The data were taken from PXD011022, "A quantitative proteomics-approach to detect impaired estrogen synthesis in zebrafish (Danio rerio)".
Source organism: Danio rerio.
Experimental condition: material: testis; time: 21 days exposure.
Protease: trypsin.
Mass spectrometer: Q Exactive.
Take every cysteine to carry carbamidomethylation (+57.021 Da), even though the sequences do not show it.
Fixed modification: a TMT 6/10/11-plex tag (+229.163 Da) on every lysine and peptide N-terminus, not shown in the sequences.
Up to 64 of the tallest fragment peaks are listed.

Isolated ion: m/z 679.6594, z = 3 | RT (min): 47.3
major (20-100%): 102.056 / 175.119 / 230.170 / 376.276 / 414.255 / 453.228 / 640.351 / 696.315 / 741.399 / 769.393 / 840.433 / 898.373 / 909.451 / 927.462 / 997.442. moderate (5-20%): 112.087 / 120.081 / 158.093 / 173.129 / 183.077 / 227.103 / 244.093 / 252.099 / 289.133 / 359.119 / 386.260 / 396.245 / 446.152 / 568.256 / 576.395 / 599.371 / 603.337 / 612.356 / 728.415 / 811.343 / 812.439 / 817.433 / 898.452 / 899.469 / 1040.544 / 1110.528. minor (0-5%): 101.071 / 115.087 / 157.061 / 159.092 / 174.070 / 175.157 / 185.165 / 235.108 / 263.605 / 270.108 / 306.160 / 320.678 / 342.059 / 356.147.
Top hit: PSPEEASLVSDQDFMR [0.99]
PTMs: only the fixed ones; Elemental formula: C84[13C]4H138N21[15N]O31S; Matched intensity: 87%; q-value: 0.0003; Source protein: Cochlin isoform X1 (coch, A0AC58HMA5); Protein positions: 309-324; Protein's organism: Danio rerio; Order not shown by the fragments: P1-S2, P3-E4
Ions assigned:
Imm-Q: 101.071
Imm-E: 102.056
Imm-R-NH3: 112.087
Imm-F: 120.081
y(1)-NH3+: 158.093
y(1)+: 175.119
int PE: 227.103
intact tag: 230.170
int DQ: 244.093
y(2)-NH3+: 289.133
y(2)+: 306.160
int PEE: 356.147
int DQD: 359.119
a(2)+: 386.260
b(2)-H2O+: 396.245
b(2)+: 414.255
int SDQD: 446.152
y(3)+: 453.228
y(4)+: 568.256
a(4)+: 612.356
b(4)+: 640.351
y(5)+: 696.315
a(5)+: 741.399
b(5)+: 769.393
y(6)+: 811.343
a(6)+: 812.439
b(6)+: 840.433
y(7)+: 898.373
a(7)+: 899.469
b(7)-H2O+: 909.451
b(7)+: 927.462
y(8)+: 997.442
b(8)+: 1040.544
y(9)+: 1110.528